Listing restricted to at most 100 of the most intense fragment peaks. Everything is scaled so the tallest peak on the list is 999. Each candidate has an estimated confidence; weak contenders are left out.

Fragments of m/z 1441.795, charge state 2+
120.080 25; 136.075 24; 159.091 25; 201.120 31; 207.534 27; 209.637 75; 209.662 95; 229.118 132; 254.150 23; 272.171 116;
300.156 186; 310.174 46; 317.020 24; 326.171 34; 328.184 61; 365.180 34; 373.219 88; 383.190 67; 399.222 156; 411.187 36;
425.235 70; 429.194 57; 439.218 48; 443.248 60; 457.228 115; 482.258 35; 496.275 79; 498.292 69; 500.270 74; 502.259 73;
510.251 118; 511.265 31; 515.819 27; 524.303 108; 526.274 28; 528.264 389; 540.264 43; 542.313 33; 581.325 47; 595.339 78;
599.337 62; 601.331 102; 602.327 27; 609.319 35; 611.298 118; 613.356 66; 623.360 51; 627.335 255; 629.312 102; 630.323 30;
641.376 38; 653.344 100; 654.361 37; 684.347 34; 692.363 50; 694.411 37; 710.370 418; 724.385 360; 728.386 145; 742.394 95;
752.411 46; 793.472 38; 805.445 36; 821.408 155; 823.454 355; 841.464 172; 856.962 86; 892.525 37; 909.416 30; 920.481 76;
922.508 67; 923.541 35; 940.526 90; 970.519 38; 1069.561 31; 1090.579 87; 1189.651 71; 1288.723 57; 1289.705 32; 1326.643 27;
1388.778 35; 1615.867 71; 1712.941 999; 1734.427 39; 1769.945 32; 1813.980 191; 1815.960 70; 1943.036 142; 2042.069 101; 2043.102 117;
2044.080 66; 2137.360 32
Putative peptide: EVVEAVTIVETPPMVVVGIVGYVETPR - 0.90
Mods: none; Formula: C131H216N30O40S; Monoisotopic mass: 2881.5511 Da; Share of listed intensity explained: 65%; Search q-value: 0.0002; Taxon: Mus musculus; Order not fixed by the main ion series: E1-V2, P13-M14, G18-I19, G21-Y22, P26-R27
Peak identities: imm. Y 136.075; a2 201.120; b2 229.118; y2 272.171; int(VEA) 300.156; b3-18 310.174; b3 328.184; y3 373.219; int(VVEA) 399.222; b4-18 439.218; int(TIVE) 443.248; b4 457.228; a5 500.270; y4 502.259; b5-18 510.251; b5 528.264; a6 599.337; y5 601.331; b6-18 609.319; int(PPMVVV) 623.360; b6 627.335; y13^2 694.411; b7-18 710.370; b7 728.386; y7 821.408; b8-18 823.454; b8 841.464; y16^2 856.962; y8 920.481; b9-18 922.508; b9 940.526; b10 1069.561; y10 1090.579; y11 1189.651; y12 1288.723; y15 1615.867; y16 1712.941; y17 1813.980; y18 1943.036; y19 2042.069

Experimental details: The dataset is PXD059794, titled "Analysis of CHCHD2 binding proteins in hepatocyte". The sample was obtained from Mus musculus. The sample: material: primary hepatocytes; genotype: overexpression of human CHCHD2 (adenovirus); extract: co-immunoprecipitation eluate. Cleaved with trypsin. MS/MS acquired on Q Exactive HF.